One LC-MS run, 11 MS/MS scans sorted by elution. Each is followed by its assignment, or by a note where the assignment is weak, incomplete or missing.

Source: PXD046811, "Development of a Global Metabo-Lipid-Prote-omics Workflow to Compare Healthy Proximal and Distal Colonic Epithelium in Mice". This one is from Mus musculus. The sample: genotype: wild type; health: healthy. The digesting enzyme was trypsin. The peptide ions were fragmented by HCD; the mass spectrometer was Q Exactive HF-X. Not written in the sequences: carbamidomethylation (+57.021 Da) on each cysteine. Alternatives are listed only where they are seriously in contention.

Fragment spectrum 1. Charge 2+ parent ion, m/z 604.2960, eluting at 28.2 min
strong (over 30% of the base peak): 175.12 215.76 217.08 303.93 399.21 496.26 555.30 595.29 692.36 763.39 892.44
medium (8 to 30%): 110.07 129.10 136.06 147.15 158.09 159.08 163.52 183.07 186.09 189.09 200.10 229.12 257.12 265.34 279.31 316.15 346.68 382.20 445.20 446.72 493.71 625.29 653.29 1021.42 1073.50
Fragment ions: imm(H) (110.07), y1-NH3+ (158.09), y1+ (175.12), a2+ (189.09), b2+ (217.08), int EV (229.12), b3+ (316.15), y6++ (346.68), y7++ (382.20), y3+ (399.21), b4+ (445.20), y8++ (446.72), y9++ (496.26), y5+ (555.30), p-H2O++ (595.29), a6+ (625.29), b6+ (653.29), y6+ (692.36), y7+ (763.39), y8+ (892.44)
Proposed peptide: SEVEAHGVSHR
Probability correct: 0.99
PTMs: none
Error: +2.7 ppm
Cleavages seen: 7 of 10
Source protein: Synemin (Synm, Q70IV5)

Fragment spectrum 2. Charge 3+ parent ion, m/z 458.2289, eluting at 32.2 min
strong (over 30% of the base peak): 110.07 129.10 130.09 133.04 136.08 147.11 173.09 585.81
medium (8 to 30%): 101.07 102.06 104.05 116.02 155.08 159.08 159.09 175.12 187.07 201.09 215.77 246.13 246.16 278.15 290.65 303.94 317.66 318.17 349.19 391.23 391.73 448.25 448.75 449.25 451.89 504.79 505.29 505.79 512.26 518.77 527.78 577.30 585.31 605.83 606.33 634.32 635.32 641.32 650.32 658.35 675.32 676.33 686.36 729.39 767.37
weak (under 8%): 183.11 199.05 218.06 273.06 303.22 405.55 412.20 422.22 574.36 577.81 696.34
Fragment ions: imm(E) (102.06), imm(H) (110.07), y1-H2O+ (129.10), y1-NH3+ (130.09), a1+ (133.04), y1+ (147.11), b2+ (218.06), p-NH3+++ (451.89), y9-H2O++ (518.77), y9++ (527.78), y5+ (574.36), y11++ (605.83), y11++ isotope (606.33)
Proposed peptide: CGVEDHVEAVKK at M+2
Probability correct: 0.65

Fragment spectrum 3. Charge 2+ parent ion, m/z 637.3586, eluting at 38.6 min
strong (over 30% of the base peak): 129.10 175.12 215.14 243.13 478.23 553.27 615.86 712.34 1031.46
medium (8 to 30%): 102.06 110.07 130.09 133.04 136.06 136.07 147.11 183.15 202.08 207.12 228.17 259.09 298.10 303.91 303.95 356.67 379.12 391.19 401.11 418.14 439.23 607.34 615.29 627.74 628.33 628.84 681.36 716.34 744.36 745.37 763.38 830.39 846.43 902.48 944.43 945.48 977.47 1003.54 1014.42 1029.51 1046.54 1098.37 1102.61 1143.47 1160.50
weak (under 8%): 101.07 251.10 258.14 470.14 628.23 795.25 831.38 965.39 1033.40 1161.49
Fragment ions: imm(Q) (101.07), y1-H2O+ (129.10), y1-NH3+ (130.09), y1+ (147.11), b2+ (228.17), y2-NH3+ (258.14), p-NH3++ (628.84), y7+ (846.43), y8+ (945.48), y9-NH3+ (1029.51), y9+ (1046.54)
Proposed peptide: KVTVGK[+43.0058]DDIQK
Probability correct: 0.40

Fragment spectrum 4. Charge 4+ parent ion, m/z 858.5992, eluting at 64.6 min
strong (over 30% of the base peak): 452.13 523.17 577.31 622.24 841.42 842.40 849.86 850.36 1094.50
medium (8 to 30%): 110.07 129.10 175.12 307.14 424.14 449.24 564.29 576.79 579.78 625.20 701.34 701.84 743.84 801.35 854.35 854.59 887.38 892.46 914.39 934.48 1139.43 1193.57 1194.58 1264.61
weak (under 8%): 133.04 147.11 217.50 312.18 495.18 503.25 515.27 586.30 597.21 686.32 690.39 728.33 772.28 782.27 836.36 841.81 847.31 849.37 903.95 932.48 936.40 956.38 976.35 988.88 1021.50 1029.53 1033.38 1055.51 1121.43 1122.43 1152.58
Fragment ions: imm(H) (110.07), y1-H2O+ (129.10), a1+ (133.04), y1+ (147.11), y2+ (307.14), y10++ (579.78), a5+ (597.21), b5+ (625.20), y12++ (728.33), b6+ (772.28), b21+++ (847.31), p-NH3++++ (854.35), p-NH3++++ isotope (854.59), y23+++ (887.38), y8+ (892.46), y15++ (914.39), y24+++ (936.40), b8+ (976.35), b17++ (988.88), y9+ (1021.50), b9+ (1033.38)
Proposed peptide: CETN[-17.0265]HFGFGPEGCKPCDCHHEGSLSLQCK
Probability correct: 0.35

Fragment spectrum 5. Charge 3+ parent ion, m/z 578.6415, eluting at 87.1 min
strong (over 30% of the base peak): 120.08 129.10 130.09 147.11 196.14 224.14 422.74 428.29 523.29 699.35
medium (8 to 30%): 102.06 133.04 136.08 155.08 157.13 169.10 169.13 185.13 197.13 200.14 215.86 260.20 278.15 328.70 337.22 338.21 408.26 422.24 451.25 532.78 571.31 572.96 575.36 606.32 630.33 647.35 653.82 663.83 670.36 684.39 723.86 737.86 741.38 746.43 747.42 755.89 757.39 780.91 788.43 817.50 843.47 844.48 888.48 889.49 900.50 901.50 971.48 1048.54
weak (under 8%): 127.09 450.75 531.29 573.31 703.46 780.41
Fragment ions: no ion series assigned
Proposed peptide: no peptide assigned

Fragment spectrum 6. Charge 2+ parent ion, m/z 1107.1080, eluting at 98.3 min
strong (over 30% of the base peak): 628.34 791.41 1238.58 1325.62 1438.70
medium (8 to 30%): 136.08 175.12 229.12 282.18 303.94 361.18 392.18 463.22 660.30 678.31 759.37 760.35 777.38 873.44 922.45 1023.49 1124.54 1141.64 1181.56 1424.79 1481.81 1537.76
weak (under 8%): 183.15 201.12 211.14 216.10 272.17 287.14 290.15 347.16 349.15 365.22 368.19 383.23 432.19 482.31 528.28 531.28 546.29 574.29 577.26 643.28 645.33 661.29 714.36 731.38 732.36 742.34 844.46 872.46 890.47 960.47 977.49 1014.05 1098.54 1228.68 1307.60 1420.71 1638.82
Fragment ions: imm(Y) (136.08), y1+ (175.12), y2+ (272.17), y4+ (482.31), y7+ (844.46), y19++ (1014.05), y10+ (1141.64), y11+ (1228.68), y13+ (1424.79), y14+ (1481.81)
Proposed peptide: SVPIATYGPVSPTVSFQPLPR
Probability correct: 0.70

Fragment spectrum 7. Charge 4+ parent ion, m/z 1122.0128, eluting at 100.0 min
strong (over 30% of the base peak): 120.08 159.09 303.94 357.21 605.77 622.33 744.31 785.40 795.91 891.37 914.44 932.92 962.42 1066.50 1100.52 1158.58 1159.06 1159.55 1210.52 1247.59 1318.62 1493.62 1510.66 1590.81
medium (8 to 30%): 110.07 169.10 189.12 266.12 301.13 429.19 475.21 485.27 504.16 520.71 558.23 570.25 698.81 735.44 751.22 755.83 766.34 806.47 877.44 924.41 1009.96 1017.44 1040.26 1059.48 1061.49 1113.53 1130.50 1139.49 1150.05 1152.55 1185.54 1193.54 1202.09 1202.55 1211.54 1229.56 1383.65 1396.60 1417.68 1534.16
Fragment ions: imm(H) (110.07), imm(F) (120.08), imm(W) (159.09), int PA (169.10), y2+ (189.12), int HQ (266.12), int WN (301.13), y4+ (357.21), int YHQ (429.19), y5+ (485.27), b9++ (520.71), int EYHQ (558.23), b10++ (570.25), b11++ (605.77), y6+ (622.33), b12++ (698.81), b13++ (755.83), b7+ (766.34), y7+ (785.40), y8+ (914.44), b16-NH3++ (924.41), b16++ (932.92), b18++ (1009.96), b19++ (1066.50), y9+ (1100.52), b10+ (1139.49), b21-NH3++ (1150.05), b21++ (1158.58), b22++ (1202.09), b11+ (1210.52), y10-H2O+ (1229.56), y10+ (1247.59), y11+ (1318.62), b12+ (1396.60), y12+ (1417.68), b13-NH3+ (1493.62), b13+ (1510.66)
Proposed peptide: QAHSQDVNCVAWNPKEPGLLASCSDDGEVAFWEYHQPAGL at M+2
Probability correct: 0.99
PTMs: only the fixed ones
Cleavages seen: 21 of 39
Source protein: Probable cytosolic iron-sulfur protein assembly protein CIAO1 (Ciao1, Q99KN2)

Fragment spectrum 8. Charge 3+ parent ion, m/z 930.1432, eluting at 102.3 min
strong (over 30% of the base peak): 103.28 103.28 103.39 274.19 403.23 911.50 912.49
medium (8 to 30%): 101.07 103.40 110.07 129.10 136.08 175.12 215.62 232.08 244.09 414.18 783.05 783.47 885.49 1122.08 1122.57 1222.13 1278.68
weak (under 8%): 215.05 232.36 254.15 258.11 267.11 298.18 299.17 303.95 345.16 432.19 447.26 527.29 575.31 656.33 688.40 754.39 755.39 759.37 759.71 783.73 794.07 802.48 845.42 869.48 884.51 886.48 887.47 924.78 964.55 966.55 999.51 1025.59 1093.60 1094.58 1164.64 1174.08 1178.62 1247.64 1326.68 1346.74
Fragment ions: imm(Q) (101.07), y1+ (175.12), b2+ (232.08), b3+ (345.16), b4-H2O+ (414.18), b4+ (432.19), y7+ (783.47), y9+ (1025.59), y20++ (1122.08), y21++ (1178.62), y22++ (1222.13), y23++ (1278.68), y12+ (1326.68)
Proposed peptide: ACISIGNQNFEVKADDLEPIVELGR at M+1
Probability correct: 0.90
PTMs: only the fixed ones
Cleavages seen: 8 of 24

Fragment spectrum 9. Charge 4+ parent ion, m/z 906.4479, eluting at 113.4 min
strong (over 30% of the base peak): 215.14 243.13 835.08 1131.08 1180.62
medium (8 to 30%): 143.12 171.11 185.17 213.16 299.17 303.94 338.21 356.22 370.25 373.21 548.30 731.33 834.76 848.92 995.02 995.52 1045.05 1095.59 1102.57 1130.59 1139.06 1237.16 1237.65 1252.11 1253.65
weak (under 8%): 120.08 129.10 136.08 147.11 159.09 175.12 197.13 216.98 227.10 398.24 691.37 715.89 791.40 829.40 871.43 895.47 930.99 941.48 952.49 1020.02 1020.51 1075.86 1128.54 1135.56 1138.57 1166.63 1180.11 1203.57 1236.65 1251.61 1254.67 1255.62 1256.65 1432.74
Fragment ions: a2+ (143.12), b2+ (171.11), y1+ (175.12), b4+ (299.17), a5+ (370.25), b5+ (398.24), y9++ (548.30), y13++ (691.37), y15++ (791.40), y16++ (848.92), b17++ (871.43), b9-H2O+ (895.47), y27+++ (941.48), y9+ (1095.59), y10+ (1166.63), y11-NH3+ (1236.65), y11-NH3+ isotope (1237.65), y24++ (1255.62)
Proposed peptide: VAAGVLCELAQDKEAADAIDAEGASAPLMELLHSR at M+1
Probability correct: 0.65
Lower-ranked matches: VAAGVLCELAQ[+0.9840]DKEAADAIDAEGASAPLMELLHSR 0.20

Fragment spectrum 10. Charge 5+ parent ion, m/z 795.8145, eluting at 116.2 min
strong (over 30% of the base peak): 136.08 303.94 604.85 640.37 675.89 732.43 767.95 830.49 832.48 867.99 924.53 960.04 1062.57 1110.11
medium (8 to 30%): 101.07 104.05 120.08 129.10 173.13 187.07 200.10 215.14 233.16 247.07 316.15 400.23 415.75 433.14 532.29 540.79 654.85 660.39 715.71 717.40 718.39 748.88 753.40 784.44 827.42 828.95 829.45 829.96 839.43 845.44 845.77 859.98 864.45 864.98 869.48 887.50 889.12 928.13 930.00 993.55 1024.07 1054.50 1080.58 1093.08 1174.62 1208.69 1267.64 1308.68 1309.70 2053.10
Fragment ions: imm(Q) (101.07), imm(M) (104.05), imm(F) (120.08), imm(Y) (136.08), int GE (187.07), int QA (200.10), int DM (247.07), int SLD (316.15), y3+ (400.23), b8++ (415.75), int DMGE (433.14), b10-NH3++ (532.29), b10++ (540.79), y10++ (604.85), y11++ (640.37), b12++ (654.85), b6+ (660.39), y12++ (675.89), b7+ (717.40), y13++ (732.43), b14++ (748.88), y14++ (767.95), b8+ (830.49), y15++ (832.48), y24+++ (845.44), y24+++ isotope (845.77), y16++ (867.99), y25+++ (889.12), y17++ (924.53), y18++ (960.04), b9+ (993.55), y19++ (1024.07), b20-H2O++ (1054.50), b10-H2O+ (1062.57), b10+ (1080.58), y21++ (1110.11), y22++ (1174.62), y10+ (1208.69), y24++ (1267.64), b12+ (1308.68)
Proposed peptide: LRATFAGLYSLDMGEEGDQAIAEALAAPSHFVLKPQR at M+2
Probability correct: 0.99
PTMs: none
Cleavages seen: 21 of 36

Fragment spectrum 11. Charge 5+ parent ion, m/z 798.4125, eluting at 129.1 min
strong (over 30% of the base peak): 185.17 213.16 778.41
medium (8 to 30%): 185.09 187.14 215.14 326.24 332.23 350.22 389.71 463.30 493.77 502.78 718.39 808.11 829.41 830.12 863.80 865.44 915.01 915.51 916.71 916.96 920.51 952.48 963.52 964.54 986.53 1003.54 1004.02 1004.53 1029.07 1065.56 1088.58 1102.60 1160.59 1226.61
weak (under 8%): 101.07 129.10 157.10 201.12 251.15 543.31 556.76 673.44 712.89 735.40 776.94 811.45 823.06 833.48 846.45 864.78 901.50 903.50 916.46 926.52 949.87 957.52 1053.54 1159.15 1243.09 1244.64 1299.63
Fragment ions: y1-H2O+ (129.10), a2+ (185.17), b2+ (213.16), b3+ (326.24), y3+ (332.23), y7++ (389.71), y7+ (778.41), y8+ (865.44), y9+ (952.48), y19++ (1004.02), y20++ (1053.54), y10+ (1065.56), y22-H2O++ (1160.59), y24++ (1226.61)
Proposed peptide: LVLPSPLYHCLGSVGGTMVSMMHGATLLLSSPSFN[+0.9840]GKK
Probability correct: 0.85
PTMs: deamidation on N35
Error: +3.3 ppm
Cleavages seen: 10 of 37
Source protein: Medium-chain acyl-CoA ligase ACSF2, mitochondrial (Acsf2, Q8VCW8)